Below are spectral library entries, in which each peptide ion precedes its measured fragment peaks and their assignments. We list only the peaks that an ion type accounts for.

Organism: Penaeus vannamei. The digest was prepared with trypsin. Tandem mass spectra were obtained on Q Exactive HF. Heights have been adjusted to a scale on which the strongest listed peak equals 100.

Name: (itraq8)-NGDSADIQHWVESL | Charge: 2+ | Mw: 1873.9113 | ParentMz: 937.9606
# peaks
[101.071, 7] [Imm-Q] [102.055, 4] [Imm-E] [110.072, 100] [Imm-H]
[159.092, 19] [Imm-W] [201.124, 4] [y2-H2O] [258.160, 9] [internal WV-CO]
[286.156, 5] [internal WV] [296.151, 11] [internal HW-CO] [324.145, 14] [internal HW]
[379.208, 5] [internal IQH] [415.197, 4] [internal WVE] [419.253, 11] [b1]
[423.216, 5] [internal HWV] [552.257, 4] [internal HWVE] [591.301, 16] [b3]
[613.288, 7] [b9-NH3++] [621.804, 49] [b9++] [714.845, 20] [b10++]
[749.369, 5] [b5] [764.377, 10] [b11++] [770.386, 6] [y6]
[828.897, 6] [b12++] [863.403, 4] [b13-H2O++] [864.399, 42] [b6]
[977.483, 19] [b7] [994.506, 4] [y8-NH3] [1088.515, 5] [b8-NH3]
[1105.541, 57] [b8] [1242.596, 7] [b9]
Assignment confidence: 99%

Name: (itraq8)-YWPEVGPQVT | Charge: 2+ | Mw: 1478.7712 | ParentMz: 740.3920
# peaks
[101.071, 36] [Imm-Q] [136.076, 32] [Imm-Y] [159.091, 21] [Imm-W]
[201.122, 9] [y2-H2O] [219.133, 11] [y2] [283.139, 49] [internal GPQ]
[325.187, 13] [internal PQV] [382.206, 19] [internal VGPQ] [440.274, 20] [a1]
[468.269, 100] [b1] [626.352, 31] [a2] [654.349, 96] [b2]
[880.445, 56] [b4] [951.521, 11] [a5] [979.514, 37] [b5]
[1036.534, 40] [b6] [1261.649, 12] [b8]
Assignment confidence: 99%

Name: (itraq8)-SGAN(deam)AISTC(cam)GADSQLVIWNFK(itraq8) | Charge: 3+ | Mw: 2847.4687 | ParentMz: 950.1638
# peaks
[133.043, 13] [Imm-C(cam)] [159.091, 43] [Imm-W] [331.123, 14] [internal DSQ]
[392.240, 25] [b1] [404.122, 21] [internal C(cam)GAD] [451.314, 100] [y1]
[520.299, 29] [b3] [598.383, 45] [y2] [635.325, 45] [b4]
[706.365, 52] [b5] [712.429, 49] [y3] [819.450, 91] [b6]
[898.506, 58] [y4] [906.483, 31] [b7] [989.522, 13] [b8-H2O]
[1007.532, 18] [b8] [1011.591, 40] [y5] [1110.661, 19] [y6]
[1167.555, 14] [b9] [1295.619, 17] [b11]
Assignment confidence: 99%